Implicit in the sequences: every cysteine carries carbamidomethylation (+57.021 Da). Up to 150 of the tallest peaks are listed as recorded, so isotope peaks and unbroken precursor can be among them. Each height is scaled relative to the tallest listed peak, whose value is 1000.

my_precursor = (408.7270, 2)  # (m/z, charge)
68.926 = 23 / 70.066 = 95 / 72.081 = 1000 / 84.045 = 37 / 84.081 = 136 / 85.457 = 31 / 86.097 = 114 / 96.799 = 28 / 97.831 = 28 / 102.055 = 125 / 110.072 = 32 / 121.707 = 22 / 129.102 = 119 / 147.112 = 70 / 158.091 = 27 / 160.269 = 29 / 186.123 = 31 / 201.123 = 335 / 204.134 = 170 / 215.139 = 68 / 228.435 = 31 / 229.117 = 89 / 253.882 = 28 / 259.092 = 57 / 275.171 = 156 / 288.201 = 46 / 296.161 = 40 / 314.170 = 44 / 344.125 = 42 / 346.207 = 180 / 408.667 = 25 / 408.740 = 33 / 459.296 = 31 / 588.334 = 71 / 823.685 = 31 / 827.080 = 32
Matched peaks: 147.112 y1 +K | 204.134 y2 +G | 275.171 y3 +A | 346.207 y4 +A | 459.296 y5 +I | 588.334 y6 +E | 229.117 b2 +VE | 129.102 y1-H2O | 186.123 y2-H2O | 201.123 a2 | 259.092 EE internal | 296.161 EIA-H2O internal | 314.170 EIA internal | 72.081 Imm-V | 84.045 Imm-E-H2O | 84.081 Imm-K-NH3 | 86.097 Imm-L/I | 102.055 Imm-E
Top candidate: VEEIAAGK, confident, 99%
Theoretical neutral mass: 815.4389 Da
Precursor error: +0.7 ppm
Share of listed intensity explained: 81%
Backbone bonds with an ion: 6 of 7
Observed mass: 815.439 Da
Order taken from the database: V1-E2

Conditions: Sampled organism(s): Rattus norvegicus. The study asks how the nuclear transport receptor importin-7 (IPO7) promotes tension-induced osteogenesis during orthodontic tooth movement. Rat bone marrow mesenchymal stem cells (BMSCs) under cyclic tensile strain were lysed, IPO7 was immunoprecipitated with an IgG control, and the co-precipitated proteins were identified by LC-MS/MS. Recorded for this sample: material: bone marrow mesenchymal stem cells (lysate); pull-down: anti-IPO7 antibody; extract: immunoprecipitate. The protease used was trypsin. The instrument was Q Exactive. Fragment m/z values are singly charged equivalents where a charge could be assigned, and as recorded otherwise.